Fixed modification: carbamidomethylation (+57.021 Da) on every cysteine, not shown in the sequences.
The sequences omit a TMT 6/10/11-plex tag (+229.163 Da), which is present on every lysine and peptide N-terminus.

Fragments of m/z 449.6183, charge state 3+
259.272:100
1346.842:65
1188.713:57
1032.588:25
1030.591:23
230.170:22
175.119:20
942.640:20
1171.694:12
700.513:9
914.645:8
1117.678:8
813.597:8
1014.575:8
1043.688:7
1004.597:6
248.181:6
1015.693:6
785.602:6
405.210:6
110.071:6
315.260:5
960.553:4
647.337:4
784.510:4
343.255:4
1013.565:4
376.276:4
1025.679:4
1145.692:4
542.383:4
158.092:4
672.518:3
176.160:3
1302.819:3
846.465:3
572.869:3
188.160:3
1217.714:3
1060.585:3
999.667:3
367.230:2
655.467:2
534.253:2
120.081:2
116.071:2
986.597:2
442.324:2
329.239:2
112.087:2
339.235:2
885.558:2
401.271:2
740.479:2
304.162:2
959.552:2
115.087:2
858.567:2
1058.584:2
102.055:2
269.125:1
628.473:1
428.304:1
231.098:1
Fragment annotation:
mz,ion
102.055,immonium E
112.087,immonium R-17
158.092,y1-17
175.119,y1
230.170,cleaved tag
304.162,y2
315.260,a1
343.255,b1
405.210,y3
534.253,y4
647.337,y5
672.518,a2
700.513,b2
785.602,a3
813.597,b3
914.645,a4
942.640,b4
1004.597,y6
1015.693,a5
1025.679,b5-18
1043.688,b5
1346.842,precursor
Potential peptides:
#1 LKLETER, probability 0.99
Chemical formula: C54[13C]8H109N13[15N]2O17
Mass error: -0.3 ppm
Explained intensity: 40%
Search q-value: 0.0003
Species: Bacillus subtilis
Precursor neutral mass: 1345.833 Da

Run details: Sample species: Bacillus subtilis PY79. The protein sample was treated with trypsin for digestion. Measured on Orbitrap Fusion.